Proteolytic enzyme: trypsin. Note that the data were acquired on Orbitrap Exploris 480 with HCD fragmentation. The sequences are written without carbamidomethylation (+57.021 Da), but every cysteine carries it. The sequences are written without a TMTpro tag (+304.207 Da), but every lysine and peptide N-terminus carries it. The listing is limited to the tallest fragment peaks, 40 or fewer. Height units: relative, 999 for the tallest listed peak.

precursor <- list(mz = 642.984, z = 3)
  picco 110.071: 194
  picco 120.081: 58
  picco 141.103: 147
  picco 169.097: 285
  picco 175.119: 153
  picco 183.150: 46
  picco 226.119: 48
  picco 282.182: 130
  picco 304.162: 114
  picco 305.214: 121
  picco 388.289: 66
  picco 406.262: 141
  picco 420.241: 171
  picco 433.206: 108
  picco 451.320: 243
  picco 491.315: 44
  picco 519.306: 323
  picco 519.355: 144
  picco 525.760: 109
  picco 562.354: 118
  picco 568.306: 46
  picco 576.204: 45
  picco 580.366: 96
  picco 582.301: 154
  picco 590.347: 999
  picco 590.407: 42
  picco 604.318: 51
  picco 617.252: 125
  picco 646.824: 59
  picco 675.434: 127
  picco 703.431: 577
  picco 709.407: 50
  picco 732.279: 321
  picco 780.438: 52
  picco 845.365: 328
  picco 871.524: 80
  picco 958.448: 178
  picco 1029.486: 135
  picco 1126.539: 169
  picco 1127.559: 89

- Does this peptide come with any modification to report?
  Affirmative: phosphorylation on S10.

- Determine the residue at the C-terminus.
  Arginine, R.

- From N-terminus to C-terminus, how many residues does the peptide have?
  The peptide is 14 residues long.

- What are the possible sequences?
  DVALPALLDS[Phospho]DEER - 99%

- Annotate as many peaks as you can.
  {"int PA-CO": 141.103, "int PA": 169.097, "y1": 175.119, "int ALP": 282.182, "y2": 304.162, "cleaved tag": 305.214, "b1": 420.241, "y3": 433.206, "a2": 491.315, "b2": 519.306, "a3": 562.354, "b3": 590.347, "y5-H3PO4": 617.252, "a4": 675.434, "b4": 703.431, "y6-H3PO4": 732.279, "y7-H3PO4": 845.365, "b6": 871.524, "y8-H3PO4": 958.448, "y9-H3PO4": 1029.486, "y10-H3PO4": 1126.539}